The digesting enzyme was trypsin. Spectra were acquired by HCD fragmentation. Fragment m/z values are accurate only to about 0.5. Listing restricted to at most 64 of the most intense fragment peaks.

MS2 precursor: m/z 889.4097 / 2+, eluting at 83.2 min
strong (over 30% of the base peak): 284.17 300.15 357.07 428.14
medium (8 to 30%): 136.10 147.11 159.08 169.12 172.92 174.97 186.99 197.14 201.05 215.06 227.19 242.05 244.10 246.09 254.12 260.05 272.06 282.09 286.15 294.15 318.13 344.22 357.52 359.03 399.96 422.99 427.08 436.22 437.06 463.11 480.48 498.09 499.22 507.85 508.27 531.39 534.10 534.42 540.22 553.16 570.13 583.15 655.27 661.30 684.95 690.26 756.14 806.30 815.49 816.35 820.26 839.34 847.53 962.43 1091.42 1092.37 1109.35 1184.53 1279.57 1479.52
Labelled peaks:
147.11  y_1
159.08  a_2
169.12  b_2-H2O
186.99  b_2
272.06  a_3
282.09  b_3-H2O
294.15  y_2
300.15  b_3
357.07  b_4
428.14  b_5
499.22  b_6
508.27  y_4
655.27  y_5
815.49  y_6
816.35  b_9
962.43  y_7
1091.42  y_8
1279.57  y_10
Proposed sequence: [+42.0106]-GSIGAASTEFC[+57.0215]FDVFK
Probability correct: 99%
Formula: C80H116N18O26S; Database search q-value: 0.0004; Observed mass: 1776.805 Da